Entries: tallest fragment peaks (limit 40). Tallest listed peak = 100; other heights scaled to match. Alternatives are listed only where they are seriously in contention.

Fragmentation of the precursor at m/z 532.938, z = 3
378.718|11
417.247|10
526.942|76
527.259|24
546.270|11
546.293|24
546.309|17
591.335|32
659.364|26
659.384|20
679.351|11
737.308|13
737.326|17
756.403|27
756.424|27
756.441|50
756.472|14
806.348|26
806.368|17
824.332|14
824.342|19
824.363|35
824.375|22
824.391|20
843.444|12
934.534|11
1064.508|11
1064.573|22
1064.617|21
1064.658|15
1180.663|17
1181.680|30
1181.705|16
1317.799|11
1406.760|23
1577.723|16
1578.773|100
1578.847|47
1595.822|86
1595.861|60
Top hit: QPGREEGSPLELER
ID confidence: fairly high
Competing matches: n/a
PTMs: none | Monoisotopic mass: 1595.7903 Da | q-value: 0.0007 | Residues the ladder does not order: Q1-G7, L12-R14
Ion assignments:
y6++	378.718
y3	417.247
precursor-H2O+++	526.942
precursor-NH3+++	527.259
y4	546.293
y5	659.364
b7-NH3	737.326
y6	756.424
b8-NH3	824.363
y7	843.444

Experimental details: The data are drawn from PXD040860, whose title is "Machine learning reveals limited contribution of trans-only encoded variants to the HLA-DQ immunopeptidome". Species sampled: Homo sapiens. Sample details: run type: fraction series; strain: IHW09031; material: HLA-homozygous B lymphoblastoid cells; medium: RPMI with 15% fetal bovine serum and sodium pyruvate; extract: HLA-DQ-bound peptides (SPVL3 antibody affinity eluate); fraction: RP-HPLC fraction 19. Proteolytic digestion was not part of the sample preparation. The instrument was TripleTOF 5600.